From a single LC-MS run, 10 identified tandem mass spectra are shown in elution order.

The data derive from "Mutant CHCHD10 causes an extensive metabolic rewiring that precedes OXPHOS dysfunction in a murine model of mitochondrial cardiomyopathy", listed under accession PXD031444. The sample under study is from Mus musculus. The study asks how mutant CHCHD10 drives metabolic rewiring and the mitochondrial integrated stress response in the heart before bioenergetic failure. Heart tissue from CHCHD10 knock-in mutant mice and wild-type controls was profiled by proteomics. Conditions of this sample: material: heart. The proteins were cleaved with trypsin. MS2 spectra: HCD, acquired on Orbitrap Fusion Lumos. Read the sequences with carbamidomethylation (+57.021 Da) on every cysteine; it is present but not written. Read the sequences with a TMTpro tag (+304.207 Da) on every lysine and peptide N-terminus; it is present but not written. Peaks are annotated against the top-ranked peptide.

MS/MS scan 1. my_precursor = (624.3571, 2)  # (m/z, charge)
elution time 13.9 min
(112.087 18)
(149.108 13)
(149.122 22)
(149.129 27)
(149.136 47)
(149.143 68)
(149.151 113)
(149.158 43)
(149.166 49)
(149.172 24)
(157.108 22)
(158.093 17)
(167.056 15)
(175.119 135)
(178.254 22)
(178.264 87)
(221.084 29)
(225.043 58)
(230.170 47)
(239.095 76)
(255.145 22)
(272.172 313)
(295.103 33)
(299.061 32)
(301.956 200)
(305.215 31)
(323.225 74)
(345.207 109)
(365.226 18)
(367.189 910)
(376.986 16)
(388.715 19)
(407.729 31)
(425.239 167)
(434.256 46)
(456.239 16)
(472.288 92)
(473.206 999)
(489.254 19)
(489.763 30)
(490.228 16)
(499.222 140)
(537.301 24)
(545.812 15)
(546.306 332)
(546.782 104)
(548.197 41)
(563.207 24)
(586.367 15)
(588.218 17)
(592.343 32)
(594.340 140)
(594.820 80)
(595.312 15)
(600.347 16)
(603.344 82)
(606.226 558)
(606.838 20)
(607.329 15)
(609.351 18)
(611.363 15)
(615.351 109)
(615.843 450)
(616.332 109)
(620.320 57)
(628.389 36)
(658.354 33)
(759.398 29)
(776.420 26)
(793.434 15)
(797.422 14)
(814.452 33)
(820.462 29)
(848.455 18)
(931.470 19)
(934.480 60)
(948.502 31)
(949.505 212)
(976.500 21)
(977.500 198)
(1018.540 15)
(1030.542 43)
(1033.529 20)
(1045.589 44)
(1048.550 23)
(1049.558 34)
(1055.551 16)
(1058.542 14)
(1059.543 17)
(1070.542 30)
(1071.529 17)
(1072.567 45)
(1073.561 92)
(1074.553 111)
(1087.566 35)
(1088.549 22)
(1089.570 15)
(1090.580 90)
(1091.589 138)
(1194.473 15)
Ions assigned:
- 112.087: imm(R-17)
- 157.108: y1-18
- 158.093: y1-17
- 175.119: y1
- 305.215: intact tag
- 388.715: b4^2
- 407.729: y7^2
- 434.256: b1
- 472.288: y4
- 537.301: b7^2
- 611.363: y5-17
- 615.351: prec-18^2
- 615.843: prec-17^2
- 620.320: b3
- 628.389: y5
- 759.398: b4-17
- 776.420: b4
- 797.422: y7-17
- 814.452: y7
Top candidate: EGERPSLR (good, 85%) / anything else (speculative, 15%)

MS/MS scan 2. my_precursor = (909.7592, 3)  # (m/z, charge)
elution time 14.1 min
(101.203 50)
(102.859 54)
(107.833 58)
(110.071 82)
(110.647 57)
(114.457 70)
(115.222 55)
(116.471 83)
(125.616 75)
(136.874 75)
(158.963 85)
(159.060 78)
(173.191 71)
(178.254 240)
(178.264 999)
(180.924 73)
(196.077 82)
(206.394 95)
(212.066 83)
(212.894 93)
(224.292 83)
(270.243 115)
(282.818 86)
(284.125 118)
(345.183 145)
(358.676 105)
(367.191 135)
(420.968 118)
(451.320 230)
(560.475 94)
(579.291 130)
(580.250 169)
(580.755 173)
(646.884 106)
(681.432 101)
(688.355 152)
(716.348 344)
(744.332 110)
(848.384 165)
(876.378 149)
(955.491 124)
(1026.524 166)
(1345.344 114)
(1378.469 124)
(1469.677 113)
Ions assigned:
- 110.071: imm(H)
- 284.125: PGE internal
- 358.676: b4^2
- 451.320: y1
- 579.291: b3
- 580.250: b8^2
- 580.755: b8^2 isotope
- 688.355: a4
- 716.348: b4
- 848.384: a5
- 876.378: b5
- 955.491: y5
- 1026.524: y6
Top candidate: CGGHCPGEAQQSQACDTQK (good, 90%)

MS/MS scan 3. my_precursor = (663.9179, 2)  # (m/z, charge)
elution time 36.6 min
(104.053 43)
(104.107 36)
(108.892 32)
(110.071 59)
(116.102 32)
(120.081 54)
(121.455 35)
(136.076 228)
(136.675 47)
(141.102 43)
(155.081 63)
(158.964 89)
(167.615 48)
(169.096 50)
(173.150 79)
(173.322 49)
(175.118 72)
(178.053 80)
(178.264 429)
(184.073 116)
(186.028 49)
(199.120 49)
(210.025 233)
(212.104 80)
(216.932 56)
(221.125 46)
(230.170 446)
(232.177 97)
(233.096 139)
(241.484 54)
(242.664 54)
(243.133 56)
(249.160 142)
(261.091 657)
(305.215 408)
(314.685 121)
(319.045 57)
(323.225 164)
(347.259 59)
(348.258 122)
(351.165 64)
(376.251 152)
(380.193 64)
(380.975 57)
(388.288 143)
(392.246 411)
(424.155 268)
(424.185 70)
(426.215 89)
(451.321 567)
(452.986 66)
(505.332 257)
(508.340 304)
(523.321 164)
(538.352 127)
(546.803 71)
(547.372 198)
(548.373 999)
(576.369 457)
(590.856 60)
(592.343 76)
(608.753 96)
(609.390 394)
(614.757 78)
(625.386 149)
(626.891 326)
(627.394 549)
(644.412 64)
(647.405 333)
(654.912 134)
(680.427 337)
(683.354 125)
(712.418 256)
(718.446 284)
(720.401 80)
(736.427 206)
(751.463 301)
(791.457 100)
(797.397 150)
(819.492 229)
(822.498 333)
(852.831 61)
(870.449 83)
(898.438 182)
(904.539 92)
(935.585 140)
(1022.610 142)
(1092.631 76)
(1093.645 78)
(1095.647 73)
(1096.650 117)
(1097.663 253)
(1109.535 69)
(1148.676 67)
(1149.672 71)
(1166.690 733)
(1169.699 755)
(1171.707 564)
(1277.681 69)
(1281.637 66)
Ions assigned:
- 305.215: intact tag
- 392.246: b1
- 451.321: y1
- 505.332: b2
- 508.340: y2
- 548.373: a3
- 576.369: b3
- 609.390: y3
- 647.405: b4
- 654.912: prec-18^2
- 680.427: y4
- 718.446: b5
- 751.463: y5
- 819.492: b6
- 822.498: y6
- 935.585: y7
Top candidate: SLAAATGK (firm, 99%)

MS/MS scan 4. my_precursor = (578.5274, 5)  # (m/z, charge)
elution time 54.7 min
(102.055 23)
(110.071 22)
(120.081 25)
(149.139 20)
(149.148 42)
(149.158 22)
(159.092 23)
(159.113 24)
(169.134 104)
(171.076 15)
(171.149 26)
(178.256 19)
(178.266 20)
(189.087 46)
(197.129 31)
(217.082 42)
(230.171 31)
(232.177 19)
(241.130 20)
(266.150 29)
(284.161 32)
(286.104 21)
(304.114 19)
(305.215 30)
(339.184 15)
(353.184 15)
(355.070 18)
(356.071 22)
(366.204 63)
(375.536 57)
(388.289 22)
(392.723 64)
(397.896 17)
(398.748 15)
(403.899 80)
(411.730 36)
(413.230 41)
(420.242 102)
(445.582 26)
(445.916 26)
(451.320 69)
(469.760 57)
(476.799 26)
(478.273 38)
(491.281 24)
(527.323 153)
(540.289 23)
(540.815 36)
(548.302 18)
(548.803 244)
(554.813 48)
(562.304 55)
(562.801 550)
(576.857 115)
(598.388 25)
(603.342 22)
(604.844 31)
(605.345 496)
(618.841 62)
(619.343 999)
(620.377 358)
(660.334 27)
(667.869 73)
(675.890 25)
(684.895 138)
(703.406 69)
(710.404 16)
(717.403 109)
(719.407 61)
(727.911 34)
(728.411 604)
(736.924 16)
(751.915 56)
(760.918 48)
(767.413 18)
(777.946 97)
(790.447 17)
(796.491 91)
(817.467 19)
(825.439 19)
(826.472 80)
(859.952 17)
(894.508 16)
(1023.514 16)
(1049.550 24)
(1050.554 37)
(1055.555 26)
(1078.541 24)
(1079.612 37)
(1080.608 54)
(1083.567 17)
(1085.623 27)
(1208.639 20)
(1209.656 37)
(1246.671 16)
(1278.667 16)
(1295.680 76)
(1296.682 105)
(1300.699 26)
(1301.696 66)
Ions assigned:
- 102.055: imm(E)
- 110.071: imm(H)
- 120.081: imm(F)
- 159.092: imm(W)
- 169.134: PV-28 internal
- 189.087: SE-28 internal
- 197.129: PV internal
- 217.082: SE internal
- 266.150: PVS-18 internal
- 284.161: PVS internal
- 286.104: SES-18 internal
- 304.114: SES internal
- 305.215: intact tag
- 375.536: b7^3
- 392.723: b4^2
- 398.748: y4^2
- 413.230: b8^3
- 420.242: b1
- 445.582: b9^3
- 445.916: b9^3 isotope
- 451.320: y1
- 469.760: b6^2
- 476.799: y5^2
- 491.281: b2
- 527.323: y6^2
- 562.801: b7^2
- 576.857: y7^2
- 598.388: y2
- 619.343: b8^2
- 620.377: y8^2
- 667.869: b9^2
- 675.890: y9-18^2
- 684.895: y9^2
- 717.403: b10^2
- 719.407: y10-18^2
- 728.411: y10^2
- 751.915: b11-18^2
- 760.918: b11^2
- 767.413: b4-17
- 777.946: y11^2
- 796.491: y4
- 817.467: y12-18^2
- 825.439: b12^2
- 826.472: y12^2
- 859.952: b13-18^2
Top candidate: DAHRPGWLPVSESVTRPTFK (firm, 99%)

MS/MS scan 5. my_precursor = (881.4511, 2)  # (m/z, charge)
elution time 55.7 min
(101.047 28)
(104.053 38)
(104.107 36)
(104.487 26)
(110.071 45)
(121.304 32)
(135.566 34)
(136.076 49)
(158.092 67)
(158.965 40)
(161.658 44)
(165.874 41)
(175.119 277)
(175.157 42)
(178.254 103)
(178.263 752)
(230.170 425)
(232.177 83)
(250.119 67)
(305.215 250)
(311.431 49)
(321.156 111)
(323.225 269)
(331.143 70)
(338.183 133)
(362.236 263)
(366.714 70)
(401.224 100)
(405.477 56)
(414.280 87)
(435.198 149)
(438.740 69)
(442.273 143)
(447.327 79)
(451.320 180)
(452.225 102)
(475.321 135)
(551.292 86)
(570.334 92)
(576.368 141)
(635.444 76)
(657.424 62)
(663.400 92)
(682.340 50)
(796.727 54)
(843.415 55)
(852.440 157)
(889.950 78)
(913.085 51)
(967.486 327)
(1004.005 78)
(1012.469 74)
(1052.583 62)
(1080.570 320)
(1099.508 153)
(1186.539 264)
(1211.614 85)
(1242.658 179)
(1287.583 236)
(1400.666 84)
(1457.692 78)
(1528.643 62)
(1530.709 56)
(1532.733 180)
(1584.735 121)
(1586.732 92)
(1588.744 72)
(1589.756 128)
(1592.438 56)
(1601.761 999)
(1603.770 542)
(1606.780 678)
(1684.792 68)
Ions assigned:
- 104.053: imm(M)
- 136.076: imm(Y)
- 158.092: y1-17
- 175.119: y1
- 305.215: intact tag
- 321.156: y2-17
- 331.143: CGL internal
- 338.183: y2
- 362.236: b1
- 401.224: GLMV internal
- 435.198: y3-17
- 447.327: a2
- 452.225: y3
- 475.321: b2
- 551.292: y4
- 576.368: b3
- 663.400: b4
- 682.340: y5
- 852.440: y7
- 967.486: b7
- 1012.469: y8
- 1080.570: b8
- 1099.508: y9
- 1186.539: y10
- 1211.614: b9
- 1287.583: y11
- 1400.666: y12
Top candidate: GLTSSCGLMVNYR (firm, 99%)

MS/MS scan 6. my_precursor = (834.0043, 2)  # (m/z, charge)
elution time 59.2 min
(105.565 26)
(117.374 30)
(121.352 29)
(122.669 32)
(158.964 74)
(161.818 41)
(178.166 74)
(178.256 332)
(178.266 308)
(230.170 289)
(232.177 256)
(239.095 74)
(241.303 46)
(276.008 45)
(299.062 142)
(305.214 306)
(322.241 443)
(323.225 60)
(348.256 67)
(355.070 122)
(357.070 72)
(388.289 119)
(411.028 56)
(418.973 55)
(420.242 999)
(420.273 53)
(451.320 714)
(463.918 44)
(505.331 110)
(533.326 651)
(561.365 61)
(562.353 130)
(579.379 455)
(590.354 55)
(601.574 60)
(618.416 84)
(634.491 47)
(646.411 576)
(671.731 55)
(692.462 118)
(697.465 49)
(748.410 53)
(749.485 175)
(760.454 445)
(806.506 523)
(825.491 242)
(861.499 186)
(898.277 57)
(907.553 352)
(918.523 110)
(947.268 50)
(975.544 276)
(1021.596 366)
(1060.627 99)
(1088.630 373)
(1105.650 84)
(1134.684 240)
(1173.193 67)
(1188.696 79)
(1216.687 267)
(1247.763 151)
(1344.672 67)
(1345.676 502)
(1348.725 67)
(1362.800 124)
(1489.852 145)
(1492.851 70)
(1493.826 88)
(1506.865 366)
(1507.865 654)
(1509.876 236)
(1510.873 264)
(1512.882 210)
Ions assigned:
- 305.214: intact tag
- 420.242: b1
- 451.320: y1
- 505.331: a2
- 533.326: b2
- 561.365: y2-18
- 562.353: y2-17
- 579.379: y2
- 618.416: a3
- 646.411: b3
- 692.462: y3
- 749.485: y4
- 760.454: b4
- 806.506: y5
- 825.491: prec-17^2
- 861.499: b5
- 907.553: y6
- 918.523: b6
- 975.544: b7
- 1021.596: y7
- 1060.627: a8
- 1088.630: b8
- 1134.684: y8
- 1188.696: a9
- 1216.687: b9
- 1247.763: y9
Top candidate: DLLNTGGLQK (firm, 99%)

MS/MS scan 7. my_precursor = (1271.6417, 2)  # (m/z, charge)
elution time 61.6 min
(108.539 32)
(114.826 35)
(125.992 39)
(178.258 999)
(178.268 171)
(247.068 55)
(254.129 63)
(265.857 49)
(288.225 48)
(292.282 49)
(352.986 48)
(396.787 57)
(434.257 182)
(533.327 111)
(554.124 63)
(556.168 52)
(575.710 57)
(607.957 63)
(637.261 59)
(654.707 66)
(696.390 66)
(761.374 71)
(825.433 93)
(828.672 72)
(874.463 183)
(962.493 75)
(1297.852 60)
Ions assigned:
- 434.257: b1
- 533.327: b2
- 696.390: b3
- 761.374: y7
- 825.433: b4
- 874.463: y8
- 962.493: b5
Top candidate: EVYEHVYETVDISSSPEVR (good, 90%)

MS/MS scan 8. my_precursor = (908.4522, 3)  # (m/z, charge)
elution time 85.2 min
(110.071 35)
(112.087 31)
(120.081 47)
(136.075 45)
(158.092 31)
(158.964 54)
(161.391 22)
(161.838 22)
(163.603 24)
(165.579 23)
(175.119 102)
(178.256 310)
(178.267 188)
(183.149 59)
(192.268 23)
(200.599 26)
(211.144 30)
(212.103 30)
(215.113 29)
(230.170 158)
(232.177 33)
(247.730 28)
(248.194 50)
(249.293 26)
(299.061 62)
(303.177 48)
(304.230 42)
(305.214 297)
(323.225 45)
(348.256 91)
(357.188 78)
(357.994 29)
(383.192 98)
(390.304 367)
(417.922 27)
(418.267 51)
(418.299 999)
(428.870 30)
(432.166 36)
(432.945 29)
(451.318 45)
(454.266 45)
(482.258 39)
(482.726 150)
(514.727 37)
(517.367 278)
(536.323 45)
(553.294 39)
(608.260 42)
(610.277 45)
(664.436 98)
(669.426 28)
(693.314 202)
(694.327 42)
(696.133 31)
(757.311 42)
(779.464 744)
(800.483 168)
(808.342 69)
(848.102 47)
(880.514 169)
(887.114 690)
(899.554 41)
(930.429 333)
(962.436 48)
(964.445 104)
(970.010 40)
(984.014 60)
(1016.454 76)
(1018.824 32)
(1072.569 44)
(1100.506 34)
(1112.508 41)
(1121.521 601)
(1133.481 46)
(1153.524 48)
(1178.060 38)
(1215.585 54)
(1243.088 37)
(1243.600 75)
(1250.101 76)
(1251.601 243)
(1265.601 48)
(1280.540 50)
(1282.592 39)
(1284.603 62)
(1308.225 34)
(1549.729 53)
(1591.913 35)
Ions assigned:
- 112.087: imm(R-17)
- 120.081: imm(F)
- 136.075: imm(Y)
- 158.092: y1-17
- 175.119: y1
- 215.113: y2-17
- 303.177: y3
- 305.214: intact tag
- 383.192: PIGD internal
- 390.304: a1
- 418.299: b1
- 482.258: PIGDV internal
- 482.726: y8-64^2
- 514.727: y8^2
- 610.277: y5
- 693.314: y6-64
- 757.311: y6
- 800.483: b5
- 808.342: y7-64
- 887.114: prec-64^3
- 899.554: b6
- 930.429: y16-64^2
- 962.436: y16^2
- 964.445: y8-64
- 984.014: b15^2
- 1121.521: y20-64^2
- 1153.524: y20^2
Top candidate: LPIGDVATQYFADRDM(ox)FCAGR (good, 90%)

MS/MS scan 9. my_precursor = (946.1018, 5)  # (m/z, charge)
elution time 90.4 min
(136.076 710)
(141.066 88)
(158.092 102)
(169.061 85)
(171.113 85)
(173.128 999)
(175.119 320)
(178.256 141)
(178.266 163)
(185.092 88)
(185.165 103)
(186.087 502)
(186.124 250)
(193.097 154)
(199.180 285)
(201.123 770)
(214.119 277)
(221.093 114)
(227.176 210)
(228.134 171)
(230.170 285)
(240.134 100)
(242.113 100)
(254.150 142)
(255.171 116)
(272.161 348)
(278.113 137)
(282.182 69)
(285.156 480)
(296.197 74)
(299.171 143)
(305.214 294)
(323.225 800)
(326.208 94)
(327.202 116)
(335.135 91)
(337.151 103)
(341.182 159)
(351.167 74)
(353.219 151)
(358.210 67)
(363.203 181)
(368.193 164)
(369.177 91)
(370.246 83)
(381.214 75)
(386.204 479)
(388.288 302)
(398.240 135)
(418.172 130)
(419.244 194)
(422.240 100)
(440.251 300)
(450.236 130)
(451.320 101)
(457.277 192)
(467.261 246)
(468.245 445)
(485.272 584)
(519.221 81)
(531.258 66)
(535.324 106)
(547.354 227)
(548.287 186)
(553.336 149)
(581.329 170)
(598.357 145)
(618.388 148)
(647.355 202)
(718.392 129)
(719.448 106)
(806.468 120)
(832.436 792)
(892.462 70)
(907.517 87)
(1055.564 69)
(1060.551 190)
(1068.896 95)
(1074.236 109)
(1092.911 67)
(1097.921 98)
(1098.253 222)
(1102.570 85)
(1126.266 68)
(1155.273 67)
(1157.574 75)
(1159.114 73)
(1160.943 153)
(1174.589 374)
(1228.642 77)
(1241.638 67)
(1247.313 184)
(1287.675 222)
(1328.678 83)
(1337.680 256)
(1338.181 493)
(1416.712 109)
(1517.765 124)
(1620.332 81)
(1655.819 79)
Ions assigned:
- 136.076: imm(Y)
- 158.092: y1-17
- 175.119: y1
- 305.214: intact tag
- 419.244: y3
- 531.258: y4-17
- 548.287: y4
- 647.355: y5
- 718.392: y6
- 832.436: y7
- 1060.551: y9
- 1174.589: y10
- 1287.675: y11
- 1416.712: y12
- 1517.765: y13
Top candidate: SLANVILGGYGTTSTAGGKPMEISGTHTEINLDNAVEMIR (good, 90%)

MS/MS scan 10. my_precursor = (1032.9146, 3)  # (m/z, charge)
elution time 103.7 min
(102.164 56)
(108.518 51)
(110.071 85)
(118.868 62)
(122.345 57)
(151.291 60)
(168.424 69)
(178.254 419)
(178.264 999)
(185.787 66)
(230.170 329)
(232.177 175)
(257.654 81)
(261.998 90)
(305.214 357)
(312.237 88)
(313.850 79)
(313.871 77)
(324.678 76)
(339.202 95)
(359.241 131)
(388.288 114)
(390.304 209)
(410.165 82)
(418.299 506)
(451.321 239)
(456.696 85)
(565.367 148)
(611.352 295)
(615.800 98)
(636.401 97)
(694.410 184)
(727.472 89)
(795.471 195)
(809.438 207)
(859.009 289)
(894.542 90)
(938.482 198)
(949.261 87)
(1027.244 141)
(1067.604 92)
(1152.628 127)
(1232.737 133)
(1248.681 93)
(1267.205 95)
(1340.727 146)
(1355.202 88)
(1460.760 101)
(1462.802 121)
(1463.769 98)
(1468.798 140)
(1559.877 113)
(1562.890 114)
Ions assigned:
- 305.214: intact tag
- 339.202: PQL internal
- 390.304: a1
- 418.299: b1
- 451.321: y1
- 565.367: b2
- 611.352: y2
- 694.410: b3
- 795.471: y4
- 809.438: b4
- 859.009: y12^2
- 894.542: y5
- 938.482: b5
- 1027.244: prec-17^3
- 1232.737: y8
Top candidate: LFEDELTLDNLTRPQLVALCK (firm, 99%)